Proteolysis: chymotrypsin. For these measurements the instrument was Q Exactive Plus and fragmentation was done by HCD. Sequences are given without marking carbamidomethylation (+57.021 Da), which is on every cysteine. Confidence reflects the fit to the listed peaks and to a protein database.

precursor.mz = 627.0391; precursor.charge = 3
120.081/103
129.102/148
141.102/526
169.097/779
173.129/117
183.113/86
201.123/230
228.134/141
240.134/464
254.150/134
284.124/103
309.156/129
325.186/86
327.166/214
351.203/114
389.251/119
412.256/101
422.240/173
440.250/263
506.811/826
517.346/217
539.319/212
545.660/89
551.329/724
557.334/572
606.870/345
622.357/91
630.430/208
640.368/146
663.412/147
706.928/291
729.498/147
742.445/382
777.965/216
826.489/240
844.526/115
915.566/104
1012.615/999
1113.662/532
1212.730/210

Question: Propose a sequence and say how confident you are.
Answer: AGVPAASLVTPADVIKTRL
Confidence: 0.99

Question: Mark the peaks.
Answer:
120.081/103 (n/a)
129.102/148 (n/a)
141.102/526 (int(PA-CO))
169.097/779 (int(PA))
173.129/117 (int(SL-CO))
183.113/86 (int(SL-H2O))
201.123/230 (int(SL))
228.134/141 (b3)
240.134/464 (int(PAA))
254.150/134 (int(GVP))
284.124/103 (int(PAD))
309.156/129 (n/a)
325.186/86 (b4)
327.166/214 (int(PAAS))
351.203/114 (n/a)
389.251/119 (y3)
412.256/101 (n/a)
422.240/173 (n/a)
440.250/263 (int(PAASL))
506.811/826 (y9 2+)
517.346/217 (y4)
539.319/212 (int(PAASLV))
545.660/89 (n/a)
551.329/724 (y16 3+)
557.334/572 (y10 2+)
606.870/345 (y11 2+)
622.357/91 (n/a)
630.430/208 (y5)
640.368/146 (n/a)
663.412/147 (y12 2+)
706.928/291 (y13 2+)
729.498/147 (y6)
742.445/382 (y14 2+)
777.965/216 (y15 2+)
826.489/240 (y16 2+)
844.526/115 (y7)
915.566/104 (y8)
1012.615/999 (y9)
1113.662/532 (y10)
1212.730/210 (y11)